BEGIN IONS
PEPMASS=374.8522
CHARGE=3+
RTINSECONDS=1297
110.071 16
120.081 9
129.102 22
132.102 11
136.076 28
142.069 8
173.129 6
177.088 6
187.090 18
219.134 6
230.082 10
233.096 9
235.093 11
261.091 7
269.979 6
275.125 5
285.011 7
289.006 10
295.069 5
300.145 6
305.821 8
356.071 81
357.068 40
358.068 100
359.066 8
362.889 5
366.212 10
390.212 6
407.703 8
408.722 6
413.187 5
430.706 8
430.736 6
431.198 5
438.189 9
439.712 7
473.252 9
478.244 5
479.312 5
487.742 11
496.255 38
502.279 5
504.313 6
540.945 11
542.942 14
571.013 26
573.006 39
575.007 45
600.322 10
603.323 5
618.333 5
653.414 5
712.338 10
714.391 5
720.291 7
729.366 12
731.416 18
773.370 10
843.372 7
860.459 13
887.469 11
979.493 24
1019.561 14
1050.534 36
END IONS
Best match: MMEKRNNSL
How sure: high, 90%
Alternatives: none close
Monoisotopic mass: 1121.5321 Da
Explained intensity: 15%
Protein's organism: Homo sapiens
Stretches of unproven order: R5-N7
Peak annotations: y1 = 132.102, y2 = 219.134, a2 = 235.093, y6++ = 366.212, y7++ = 430.736, y8-NH3++ = 487.742, y8++ = 496.255, y5 = 603.323, y6-NH3 = 714.391, y6 = 731.416, y7 = 860.459

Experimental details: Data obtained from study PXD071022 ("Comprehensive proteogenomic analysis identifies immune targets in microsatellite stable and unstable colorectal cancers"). Sample species: Homo sapiens. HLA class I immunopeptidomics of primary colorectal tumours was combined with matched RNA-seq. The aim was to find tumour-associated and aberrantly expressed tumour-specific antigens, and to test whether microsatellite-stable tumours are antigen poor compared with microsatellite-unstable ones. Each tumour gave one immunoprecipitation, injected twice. Recorded for this sample: material: primary tumor tissue (colon); clinical group: colorectal signet ring cell carcinoma; extract: HLA class I peptides (W6/32 immunoprecipitation). Note that the peptides were measured with no protease digestion. The experiment used Orbitrap Ascend as its mass spectrometer.